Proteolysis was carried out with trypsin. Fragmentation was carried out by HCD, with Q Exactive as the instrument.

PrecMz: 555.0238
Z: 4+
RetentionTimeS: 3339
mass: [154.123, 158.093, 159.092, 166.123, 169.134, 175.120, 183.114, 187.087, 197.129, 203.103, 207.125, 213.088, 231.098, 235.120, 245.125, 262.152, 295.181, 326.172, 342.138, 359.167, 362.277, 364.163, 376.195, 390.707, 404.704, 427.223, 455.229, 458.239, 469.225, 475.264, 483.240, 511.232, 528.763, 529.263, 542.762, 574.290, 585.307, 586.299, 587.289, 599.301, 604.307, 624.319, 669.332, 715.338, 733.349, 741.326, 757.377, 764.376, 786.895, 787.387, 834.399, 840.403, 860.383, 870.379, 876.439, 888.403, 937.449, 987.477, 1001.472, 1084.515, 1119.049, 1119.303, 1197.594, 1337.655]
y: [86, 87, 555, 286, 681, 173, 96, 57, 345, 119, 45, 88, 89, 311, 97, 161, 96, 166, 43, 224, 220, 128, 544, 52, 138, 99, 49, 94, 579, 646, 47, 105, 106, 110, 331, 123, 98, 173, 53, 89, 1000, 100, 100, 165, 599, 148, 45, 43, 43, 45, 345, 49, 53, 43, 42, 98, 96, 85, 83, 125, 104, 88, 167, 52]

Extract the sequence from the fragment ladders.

Taking the precursor at m/z 555.0238 with its charge of 4+, we get a neutral mass of 2216.066 Da.

For the y series, read from the C-terminus and start from water plus a proton (19.018):
y1 175.120: +156.102 = R
y2 262.152: +87.032 = S
y3 376.195: +114.043 = N
y4 475.264: +99.069 = V
y5 604.307: +129.043 = E
y6 733.349: +129.042 = E
y7 834.399: +101.050 = T
Interval from the last y ion to the full peptide (MH+): 1382.67 = residues not identified by this step

Stepping through the b ions from the N-terminus, beginning from a proton (1.007):
b2 197.129: +196.122 = a gap that could be P + V
b3 326.172: +129.043 = E
b4 427.223: +101.051 = T
b5 574.290: +147.067 = F
b? 937.449: +363.159 = residues not identified by this step
b? 1084.515: +147.066 = F
b? 1197.594: +113.079 = L/I

Joining the ladders at b 1197.594 and y 834.399: 186.09 = W

Putting the steps together: <gap 196.122>ETF<gap 363.159>FLWTEEVNSR. This is not a full sequence. L is written for L/I.

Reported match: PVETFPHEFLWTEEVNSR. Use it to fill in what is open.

Gap 196.122 -> PV (196.121)
Gap 363.159 -> PHE (363.154)
Its calculated mass is 2216.054 Da, and the precursor gives 2216.066.

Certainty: confident, 99%
Interpreted peaks: 158.093: y1-NH3 | 159.092: immonium W | 169.134: a2 | 175.120: y1 | 197.129: b2 | 203.103: internal ET-CO | 207.125: internal PH-CO | 213.088: internal ET-H2O | 231.098: internal ET | 235.120: internal PH | 245.125: y2-NH3 | 262.152: y2 | 326.172: b3 | 359.167: y3-NH3 | 364.163: internal PHE | 376.195: y3 | 404.704: b7++ | 427.223: b4 | 458.239: y4-NH3 | 469.225: b8++ | 475.264: y4 | 483.240: internal TFPH | 511.232: internal FPHE | 542.762: b9++ | 574.290: b5 | 586.299: y5-H2O | 599.301: b10++ | 604.307: y5 | 624.319: internal PHEFL | 715.338: y6-H2O | 733.349: y6 | 834.399: y7 | 937.449: b8 | 1084.515: b9 | 1197.594: b10